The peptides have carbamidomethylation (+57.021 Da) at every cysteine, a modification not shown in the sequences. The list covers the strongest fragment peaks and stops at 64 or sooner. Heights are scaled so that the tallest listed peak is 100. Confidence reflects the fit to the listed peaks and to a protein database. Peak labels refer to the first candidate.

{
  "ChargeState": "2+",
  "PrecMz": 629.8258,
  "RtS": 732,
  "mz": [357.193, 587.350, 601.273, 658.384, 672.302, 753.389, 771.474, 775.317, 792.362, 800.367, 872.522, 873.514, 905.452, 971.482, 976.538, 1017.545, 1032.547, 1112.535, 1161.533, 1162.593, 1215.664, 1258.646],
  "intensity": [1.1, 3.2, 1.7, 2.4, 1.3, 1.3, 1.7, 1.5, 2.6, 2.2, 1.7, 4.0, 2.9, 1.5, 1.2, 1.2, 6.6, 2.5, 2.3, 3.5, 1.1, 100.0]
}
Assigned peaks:
y6: 587.350
y7 +A: 658.384
y8 +L: 771.474
y9 +T: 872.522
y10 +C: 1032.547
b5: 601.273
b6 +A: 672.302
b7 +Q: 800.367
b11: 1112.535
precursor: 1258.646
Candidate: PECTLAQLGAAK
Est. probability: 0.99
Theoretical neutral mass: 1257.6387 Da | Explained intensity: 84% | Source protein: Isocitrate lyase (aceA, P0A9G6) | Residues: 41-52 | Protein's organism: Escherichia coli | Termini: one end was not made by the enzyme

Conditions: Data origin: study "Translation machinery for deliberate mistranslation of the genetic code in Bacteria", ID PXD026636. Source species: Escherichia coli. Recorded for this sample: material: affinity-purified GFP-mCherry reporter protein; extract: trypsin and chymotrypsin digest. Proteins were proteolysed with trypsin. Instrument for these spectra: timsTOF Pro.